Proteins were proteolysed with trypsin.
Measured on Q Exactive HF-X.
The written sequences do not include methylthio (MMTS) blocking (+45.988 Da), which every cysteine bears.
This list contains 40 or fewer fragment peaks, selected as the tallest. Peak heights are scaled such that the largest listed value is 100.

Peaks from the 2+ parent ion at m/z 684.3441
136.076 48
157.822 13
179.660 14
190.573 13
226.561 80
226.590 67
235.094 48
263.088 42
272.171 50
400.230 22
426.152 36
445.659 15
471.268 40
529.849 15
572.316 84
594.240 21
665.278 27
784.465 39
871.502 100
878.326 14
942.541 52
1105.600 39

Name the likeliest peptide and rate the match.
{"CLYASVLTAQPR": 0.99}

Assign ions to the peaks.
{"imm. Y": 136.08, "a2": 235.09, "b2": 263.09, "y2": 272.17, "y3": 400.23, "b3": 426.15, "y4": 471.27, "y5": 572.32, "b6-H2O": 665.28, "y7": 784.47, "y8": 871.50, "y9": 942.54, "y10": 1105.60}

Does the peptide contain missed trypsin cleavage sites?
Count: 0.

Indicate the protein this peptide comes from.
Elongation factor 2 (EEF2, P13639), residues 728 to 739.

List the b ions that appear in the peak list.
b2 and b3.

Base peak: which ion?
That peak, m/z 871.502, is y8: the last 8 residues (SVLTAQPR), charge 1+.